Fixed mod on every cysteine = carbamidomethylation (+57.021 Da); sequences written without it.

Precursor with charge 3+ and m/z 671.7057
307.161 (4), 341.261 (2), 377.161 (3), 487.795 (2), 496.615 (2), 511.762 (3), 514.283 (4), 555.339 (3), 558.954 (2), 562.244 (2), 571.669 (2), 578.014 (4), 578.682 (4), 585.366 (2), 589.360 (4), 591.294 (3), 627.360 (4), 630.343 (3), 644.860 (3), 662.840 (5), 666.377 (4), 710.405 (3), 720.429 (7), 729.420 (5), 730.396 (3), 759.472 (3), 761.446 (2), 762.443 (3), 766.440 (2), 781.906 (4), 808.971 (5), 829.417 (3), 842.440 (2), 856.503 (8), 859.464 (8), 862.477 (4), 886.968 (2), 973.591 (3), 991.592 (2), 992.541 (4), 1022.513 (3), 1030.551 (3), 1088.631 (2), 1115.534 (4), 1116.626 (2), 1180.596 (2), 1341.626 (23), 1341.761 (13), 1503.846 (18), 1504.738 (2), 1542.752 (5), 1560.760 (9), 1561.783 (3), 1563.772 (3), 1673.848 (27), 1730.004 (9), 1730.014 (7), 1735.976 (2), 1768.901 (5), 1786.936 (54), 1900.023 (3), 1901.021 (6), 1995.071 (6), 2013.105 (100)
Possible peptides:
1. LILIGHSVGTYMTLHVMK [99%]
Monoisotopic mass: 2012.0951 Da; Precursor mass error: +0.1 ppm; Bonds covered: 10 of 17; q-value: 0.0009; Protein's organism: Mus musculus
Fragment annotation: y(8)(2+) at 511.762; y(4) at 514.283; y(5) at 627.360; y(6)-18 at 710.405; y(7)-17 at 842.440; y(7) at 859.464; b(10)-18 at 973.591; b(10) at 991.592; y(8) at 1022.513; y(10) at 1180.596; y(14)-18 at 1542.752; y(14) at 1560.760; y(15) at 1673.848; b(16) at 1735.976; y(16)-18 at 1768.901; y(16) at 1786.936; y(17) at 1900.023; y(17) 13C at 1901.021; p at 2013.105

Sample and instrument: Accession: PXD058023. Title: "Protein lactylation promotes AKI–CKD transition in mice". The sample was obtained from Mus musculus. Protease: trypsin. Instrument: timsTOF Pro. Fragment peaks have been charge-reduced to 1+ wherever their charge could be determined.